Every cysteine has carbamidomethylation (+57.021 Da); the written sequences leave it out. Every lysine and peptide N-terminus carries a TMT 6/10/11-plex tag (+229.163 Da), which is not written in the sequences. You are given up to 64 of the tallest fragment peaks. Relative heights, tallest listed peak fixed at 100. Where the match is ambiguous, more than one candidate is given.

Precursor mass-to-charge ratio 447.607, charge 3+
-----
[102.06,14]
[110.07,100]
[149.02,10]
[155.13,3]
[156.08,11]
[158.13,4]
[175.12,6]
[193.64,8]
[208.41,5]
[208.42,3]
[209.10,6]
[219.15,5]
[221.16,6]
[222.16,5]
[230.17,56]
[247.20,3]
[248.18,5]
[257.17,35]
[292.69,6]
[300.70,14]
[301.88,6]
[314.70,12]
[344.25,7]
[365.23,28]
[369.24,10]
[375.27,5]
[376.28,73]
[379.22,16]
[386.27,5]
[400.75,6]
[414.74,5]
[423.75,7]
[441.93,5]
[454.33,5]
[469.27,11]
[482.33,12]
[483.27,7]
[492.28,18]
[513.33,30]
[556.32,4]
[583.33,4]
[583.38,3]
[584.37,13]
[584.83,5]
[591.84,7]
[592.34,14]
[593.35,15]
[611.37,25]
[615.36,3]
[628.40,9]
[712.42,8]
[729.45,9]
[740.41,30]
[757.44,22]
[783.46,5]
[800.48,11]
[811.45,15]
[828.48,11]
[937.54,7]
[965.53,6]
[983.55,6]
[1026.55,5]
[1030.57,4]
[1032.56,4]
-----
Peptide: RLEEAHK
Certainty: 95%
Modifications: only the fixed ones
Elemental formula: C53[13C]8H103N15[15N]2O16
Calculated mass: 1339.7978 Da
Matched intensity: 67%
Bonds covered: 5 of 6
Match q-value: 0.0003
Species: Mus musculus
Precursor neutral mass: 1339.799 Da
Assignments: 110.07 Imm-H | 376.28 y1 | 230.17 cleaved tag | 257.17 y2 2+ | 740.41 b4-NH3 | 513.33 y2 | 611.37 b3-NH3 | 757.44 b4 | 379.22 b4 2+ | 811.45 b5-NH3 | 102.06 Imm-E | 584.37 y3 | 482.33 b2-NH3 | 314.70 b3 2+ | 828.48 b5 | 800.48 a5 | 628.40 b3 | 729.45 a4 | 193.64 b1 2+ | 937.54 a6 | 483.27 b6 2+ | 209.10 internal-AH | 292.69 y3 2+ | 965.53 b6 | 441.93 parent-NH3 3+ | 386.27 b1 | 414.74 b5 2+

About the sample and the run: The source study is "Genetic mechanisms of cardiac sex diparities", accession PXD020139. Species sampled: Mus musculus. Conditions of this sample: material: heart; mixed conditions: sexes and strains or genotypes in one TMT set; fraction: 3. The digest was prepared with trypsin. The instrument in this experiment was Q Exactive HF; ions were fragmented by HCD.